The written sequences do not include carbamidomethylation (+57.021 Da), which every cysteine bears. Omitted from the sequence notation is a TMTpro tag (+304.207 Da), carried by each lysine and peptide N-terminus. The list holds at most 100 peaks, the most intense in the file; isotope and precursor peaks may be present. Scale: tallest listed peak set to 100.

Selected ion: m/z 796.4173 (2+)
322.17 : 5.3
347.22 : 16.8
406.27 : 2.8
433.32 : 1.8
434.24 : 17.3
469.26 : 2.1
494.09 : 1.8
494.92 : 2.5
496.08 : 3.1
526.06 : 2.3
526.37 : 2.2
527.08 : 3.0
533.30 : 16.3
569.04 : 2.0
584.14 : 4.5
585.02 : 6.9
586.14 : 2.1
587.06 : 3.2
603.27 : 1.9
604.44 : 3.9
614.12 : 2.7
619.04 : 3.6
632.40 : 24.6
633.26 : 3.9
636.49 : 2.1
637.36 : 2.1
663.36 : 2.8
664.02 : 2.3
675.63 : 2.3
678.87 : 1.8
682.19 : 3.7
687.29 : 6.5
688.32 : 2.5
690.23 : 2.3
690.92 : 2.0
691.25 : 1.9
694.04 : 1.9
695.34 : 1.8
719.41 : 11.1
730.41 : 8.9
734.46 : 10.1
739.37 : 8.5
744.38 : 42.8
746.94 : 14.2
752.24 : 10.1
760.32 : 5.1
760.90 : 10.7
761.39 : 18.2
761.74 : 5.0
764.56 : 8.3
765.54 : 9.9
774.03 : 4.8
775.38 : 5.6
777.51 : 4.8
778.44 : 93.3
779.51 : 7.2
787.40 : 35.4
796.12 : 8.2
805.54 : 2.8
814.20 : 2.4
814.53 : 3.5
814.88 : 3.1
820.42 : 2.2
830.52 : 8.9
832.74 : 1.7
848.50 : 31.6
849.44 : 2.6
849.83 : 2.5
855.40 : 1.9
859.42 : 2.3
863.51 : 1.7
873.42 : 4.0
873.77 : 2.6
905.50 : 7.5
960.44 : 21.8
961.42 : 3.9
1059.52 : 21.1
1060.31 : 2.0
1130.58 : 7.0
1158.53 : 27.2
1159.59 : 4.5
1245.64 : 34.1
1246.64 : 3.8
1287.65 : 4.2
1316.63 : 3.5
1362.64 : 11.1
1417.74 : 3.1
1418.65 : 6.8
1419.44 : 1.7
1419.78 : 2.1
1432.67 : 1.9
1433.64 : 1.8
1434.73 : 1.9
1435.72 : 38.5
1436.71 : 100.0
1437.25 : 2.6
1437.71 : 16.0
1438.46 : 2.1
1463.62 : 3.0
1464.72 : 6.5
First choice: EVVSEGPQDATR (secure)
Modifications: only the fixed ones
Intensity explained: 41%
Backbone bonds with an ion: 10 of 11
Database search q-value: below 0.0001
Measured neutral mass: 1590.820 Da
Fragment matches: 347.22 = y3, 406.27 = a1, 434.24 = b1, 533.30 = b2, 604.44 = a3, 632.40 = b3, 633.26 = b3 13C, 687.29 = y6, 688.32 = y6 13C, 719.41 = b4, 744.38 = y7, 787.40 = precursor-H2O 2+, 820.42 = a5, 830.52 = b5-H2O, 848.50 = b5, 849.44 = b5 13C, 855.40 = y8-H2O, 873.42 = y8, 905.50 = b6, 960.44 = y9, 961.42 = y9 13C, 1059.52 = y10, 1130.58 = b8, 1158.53 = y11, 1159.59 = y11 13C, 1245.64 = b9, 1246.64 = b9 13C, 1316.63 = b10, 1417.74 = b11

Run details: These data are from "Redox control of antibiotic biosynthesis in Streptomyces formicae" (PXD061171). The sample analysed here came from Streptomyces formicae. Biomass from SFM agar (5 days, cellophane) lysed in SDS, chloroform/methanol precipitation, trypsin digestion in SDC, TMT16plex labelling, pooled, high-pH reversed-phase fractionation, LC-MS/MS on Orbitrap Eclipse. The sample: material: whole-cell biomass; medium: SFM agar; time: 5 days growth. Digestion was done with trypsin. Fragmentation by CID; spectra measured on Orbitrap Eclipse. Fragments were measured at unit resolution, so match them within 0.5 m/z.